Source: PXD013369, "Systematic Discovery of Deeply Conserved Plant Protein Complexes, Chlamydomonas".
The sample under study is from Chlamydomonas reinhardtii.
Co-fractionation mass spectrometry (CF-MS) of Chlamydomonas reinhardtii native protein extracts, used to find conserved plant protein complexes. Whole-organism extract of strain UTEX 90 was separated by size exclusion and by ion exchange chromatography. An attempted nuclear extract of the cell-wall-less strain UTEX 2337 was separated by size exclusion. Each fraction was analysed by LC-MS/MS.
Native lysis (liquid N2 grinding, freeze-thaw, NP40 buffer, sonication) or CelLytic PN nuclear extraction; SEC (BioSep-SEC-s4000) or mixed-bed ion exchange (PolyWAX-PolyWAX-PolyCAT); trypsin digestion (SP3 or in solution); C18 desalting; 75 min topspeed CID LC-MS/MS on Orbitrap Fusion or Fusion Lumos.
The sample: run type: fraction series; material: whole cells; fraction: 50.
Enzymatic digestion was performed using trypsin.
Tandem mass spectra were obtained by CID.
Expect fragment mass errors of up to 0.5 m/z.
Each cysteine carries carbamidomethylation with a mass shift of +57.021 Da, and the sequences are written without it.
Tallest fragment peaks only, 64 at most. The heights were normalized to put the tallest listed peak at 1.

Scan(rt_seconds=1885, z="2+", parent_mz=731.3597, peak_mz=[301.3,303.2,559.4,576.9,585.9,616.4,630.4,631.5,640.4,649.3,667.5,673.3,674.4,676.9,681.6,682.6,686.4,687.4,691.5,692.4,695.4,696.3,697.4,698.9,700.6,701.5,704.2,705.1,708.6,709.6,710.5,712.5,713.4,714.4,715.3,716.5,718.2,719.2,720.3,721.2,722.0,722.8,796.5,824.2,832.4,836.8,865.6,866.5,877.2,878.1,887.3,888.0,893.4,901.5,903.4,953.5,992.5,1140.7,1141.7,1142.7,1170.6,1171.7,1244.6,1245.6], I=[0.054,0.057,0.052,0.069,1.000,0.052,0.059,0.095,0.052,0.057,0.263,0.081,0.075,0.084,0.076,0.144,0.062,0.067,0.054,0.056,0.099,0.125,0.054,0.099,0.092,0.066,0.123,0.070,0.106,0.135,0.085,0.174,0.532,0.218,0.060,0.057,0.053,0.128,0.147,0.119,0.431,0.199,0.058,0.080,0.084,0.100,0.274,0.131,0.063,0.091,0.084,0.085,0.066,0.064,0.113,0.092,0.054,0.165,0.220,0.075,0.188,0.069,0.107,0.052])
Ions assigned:
* 704.2 = y6
* 832.4 = y7
* 903.4 = y8
* 1170.6 = y11
* 585.9 = y11(2+)
* 667.5 = y12(2+)
* 559.4 = b6
* 630.4 = b7
* 1244.6 = b12
* 686.4 = y6-H2O
* 687.4 = y6-NH3
* 722.0 = precursor-H2O(2+)
* 705.1 = y6+i
* 1171.7 = y11+i
* 1245.6 = b12+i
Best candidate: GAYPGLAQHFSDAK [good]
Formula: C66H96N18O20
Calculated mass: 1460.7048 Da
Error: +0.0 ppm
Explained intensity: 34%
Bond coverage: 6 of 13